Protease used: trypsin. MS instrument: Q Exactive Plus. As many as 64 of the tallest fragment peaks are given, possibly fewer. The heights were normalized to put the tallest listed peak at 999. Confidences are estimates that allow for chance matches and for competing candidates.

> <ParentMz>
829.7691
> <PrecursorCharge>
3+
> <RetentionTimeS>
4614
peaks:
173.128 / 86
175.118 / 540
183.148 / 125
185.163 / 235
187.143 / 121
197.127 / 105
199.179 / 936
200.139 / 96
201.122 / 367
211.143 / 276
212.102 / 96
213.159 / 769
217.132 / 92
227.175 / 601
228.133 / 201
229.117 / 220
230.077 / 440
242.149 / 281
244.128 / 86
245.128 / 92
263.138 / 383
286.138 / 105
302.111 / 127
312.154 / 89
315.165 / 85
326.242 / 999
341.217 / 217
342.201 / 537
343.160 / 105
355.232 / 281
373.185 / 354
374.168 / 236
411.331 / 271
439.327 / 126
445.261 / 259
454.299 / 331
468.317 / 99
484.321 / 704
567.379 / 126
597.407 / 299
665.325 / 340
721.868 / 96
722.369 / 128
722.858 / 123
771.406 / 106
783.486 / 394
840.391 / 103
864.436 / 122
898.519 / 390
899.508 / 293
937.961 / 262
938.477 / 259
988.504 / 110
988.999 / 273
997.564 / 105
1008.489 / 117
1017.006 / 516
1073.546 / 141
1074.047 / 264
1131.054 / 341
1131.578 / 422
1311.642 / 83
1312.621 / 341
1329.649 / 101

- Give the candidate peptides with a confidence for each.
  LIDLGTFE[Carbamidomethyl]VIPFEVPAEDRNR
Estimated probability: 90%

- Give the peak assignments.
  175.118 y1
445.261 y3
1329.649 y11
665.325 y11 2+
721.868 y12 2+
771.406 y13 2+
864.436 y14 2+
937.961 y15 2+
988.504 y16 2+
1017.006 y17 2+
1073.546 y18 2+
1131.054 y19 2+
227.175 b2
342.201 b3
840.391 y7-NH3
938.477 y8-H2O
1311.642 y11-H2O
1312.621 y11-NH3
1008.489 y17-NH3 2+
199.179 a2
286.138 DLG internal
374.168 PFE internal
722.369 y12 2+ isotope
1074.047 y18 2+ isotope